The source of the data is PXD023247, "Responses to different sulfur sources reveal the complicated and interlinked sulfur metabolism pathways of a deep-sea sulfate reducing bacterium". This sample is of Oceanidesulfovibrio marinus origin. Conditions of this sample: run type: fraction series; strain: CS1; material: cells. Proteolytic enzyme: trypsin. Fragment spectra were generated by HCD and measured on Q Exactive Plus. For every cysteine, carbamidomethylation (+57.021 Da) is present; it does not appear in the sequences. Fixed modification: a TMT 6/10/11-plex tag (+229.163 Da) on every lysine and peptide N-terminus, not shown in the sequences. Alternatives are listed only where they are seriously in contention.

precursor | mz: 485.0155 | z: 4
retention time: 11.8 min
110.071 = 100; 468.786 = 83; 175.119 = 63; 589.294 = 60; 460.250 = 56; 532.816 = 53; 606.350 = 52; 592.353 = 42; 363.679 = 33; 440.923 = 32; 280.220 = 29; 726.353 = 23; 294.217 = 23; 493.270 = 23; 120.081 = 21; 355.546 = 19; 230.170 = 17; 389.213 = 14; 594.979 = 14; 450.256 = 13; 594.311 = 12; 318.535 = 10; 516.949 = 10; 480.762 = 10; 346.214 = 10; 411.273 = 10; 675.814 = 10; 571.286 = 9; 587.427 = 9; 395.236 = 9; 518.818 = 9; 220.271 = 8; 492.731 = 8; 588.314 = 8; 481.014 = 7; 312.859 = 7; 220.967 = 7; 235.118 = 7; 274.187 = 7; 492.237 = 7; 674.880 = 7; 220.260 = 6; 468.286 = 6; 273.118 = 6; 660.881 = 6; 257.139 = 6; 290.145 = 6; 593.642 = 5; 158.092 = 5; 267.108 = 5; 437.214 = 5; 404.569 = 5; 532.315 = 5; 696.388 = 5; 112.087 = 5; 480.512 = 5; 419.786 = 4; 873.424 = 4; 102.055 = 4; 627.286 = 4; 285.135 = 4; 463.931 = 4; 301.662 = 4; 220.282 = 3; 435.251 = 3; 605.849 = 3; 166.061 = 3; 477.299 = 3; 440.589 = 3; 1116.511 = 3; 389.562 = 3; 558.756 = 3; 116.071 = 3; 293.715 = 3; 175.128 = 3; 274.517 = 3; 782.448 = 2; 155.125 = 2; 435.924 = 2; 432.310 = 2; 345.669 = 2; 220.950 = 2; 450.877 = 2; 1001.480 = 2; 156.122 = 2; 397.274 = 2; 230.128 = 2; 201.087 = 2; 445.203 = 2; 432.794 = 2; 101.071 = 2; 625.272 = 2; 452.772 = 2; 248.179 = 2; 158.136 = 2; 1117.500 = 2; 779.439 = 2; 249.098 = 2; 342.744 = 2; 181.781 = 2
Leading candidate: KPHDQFHEAVDR, very high, 99%
PTMs: only the fixed ones; Precursor error: +0.4 ppm; Backbone bonds with an ion: 11 of 11; Precursor neutral mass: 1936.033 Da; Stretches of unproven order: none
Peak identities:
ion	m/z
imm. Q	101.071
imm. E	102.055
imm. H	110.071
imm. R-NH3	112.087
imm. F	120.081
y1-NH3	158.092
y1	175.119
int(EA)	201.087
whole tag	230.170
int(PH)	235.118
int(HE-H2O)	249.098
int(FH-CO)	257.139
int(HE)	267.108
y2-NH3	273.118
b3(3+)	274.517
int(FH)	285.135
y2	290.145
b1(2+)	294.217
b4(3+)	312.859
b2(2+)	342.744
b5(3+)	355.546
y6(2+)	363.679
y3	389.213
b6(3+)	404.569
b3(2+)	411.273
y7(2+)	437.214
b7(3+)	450.256
y11(3+)	450.877
y4	460.250
b4(2+)	468.786
precursor-H2O(4+)	480.512
precursor-NH3(4+)	480.762
precursor-NH3(4+) iso1	481.014
y8-H2O(2+)	492.237
y8-NH3(2+)	492.731
b8(3+)	493.270
b9(3+)	516.949
b5(2+)	532.816
y9(2+)	558.756
y5-H2O	571.286
b1	587.427
b11(3+)	588.314
y5	589.294
b6(2+)	606.350
int(PHDQF)	625.272
y10(2+)	627.286
b7(2+)	674.880
y11(2+)	675.814
y6	726.353
y7	873.424
y8	1001.480
y9	1116.511